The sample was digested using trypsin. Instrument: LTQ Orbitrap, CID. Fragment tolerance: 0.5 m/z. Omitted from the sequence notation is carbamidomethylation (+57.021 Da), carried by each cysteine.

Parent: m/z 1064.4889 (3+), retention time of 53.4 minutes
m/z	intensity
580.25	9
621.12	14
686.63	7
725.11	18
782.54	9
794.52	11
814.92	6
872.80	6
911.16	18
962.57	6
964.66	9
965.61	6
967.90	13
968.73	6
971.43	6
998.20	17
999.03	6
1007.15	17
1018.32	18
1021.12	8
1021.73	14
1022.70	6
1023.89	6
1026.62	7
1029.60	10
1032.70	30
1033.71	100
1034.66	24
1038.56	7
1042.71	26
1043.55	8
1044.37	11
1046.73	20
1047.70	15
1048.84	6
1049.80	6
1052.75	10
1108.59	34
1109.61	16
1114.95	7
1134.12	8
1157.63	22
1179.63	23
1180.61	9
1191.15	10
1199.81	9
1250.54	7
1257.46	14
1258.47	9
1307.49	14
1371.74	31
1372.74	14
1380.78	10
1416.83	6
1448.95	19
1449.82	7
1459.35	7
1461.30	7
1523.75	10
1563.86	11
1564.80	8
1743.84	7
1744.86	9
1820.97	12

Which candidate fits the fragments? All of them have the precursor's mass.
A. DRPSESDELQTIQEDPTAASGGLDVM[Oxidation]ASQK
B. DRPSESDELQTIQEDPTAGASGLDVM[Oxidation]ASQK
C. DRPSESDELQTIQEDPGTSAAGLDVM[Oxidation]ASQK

A, i.e. DRPSESDELQTIQEDPTAASGGLDVM[Oxidation]ASQK.

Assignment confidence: 99%
Ions assigned: 580.25 (y5), 686.63 (b12²⁺), 725.11 (y15²⁺), 782.54 (y16²⁺), 794.52 (y7), 814.92 (b14²⁺), 911.16 (y18²⁺), 962.57 (b17-H2O²⁺), 964.66 (y9), 965.61 (y9 iso1), 967.90 (y19²⁺), 971.43 (b17²⁺), 998.20 (b18-H2O²⁺), 1007.15 (b18²⁺), 1018.32 (y20²⁺), 1021.73 (y10), 1022.70 (y10 iso1), 1029.60 (b9), 1033.71 (b19-H2O²⁺), 1042.71 (b19²⁺), 1108.59 (y11), 1109.61 (y11 iso1), 1134.12 (b22-H2O²⁺), 1157.63 (b10), 1179.63 (y12), 1180.61 (y12 iso1), 1199.81 (b23²⁺), 1257.46 (b24²⁺), 1371.74 (b12), 1372.74 (b12 iso1), 1448.95 (y15), 1449.82 (y15 iso1), 1459.35 (b28²⁺), 1563.86 (y16), 1564.80 (y16 iso1), 1743.84 (b15), 1744.86 (b15 iso1), 1820.97 (y18)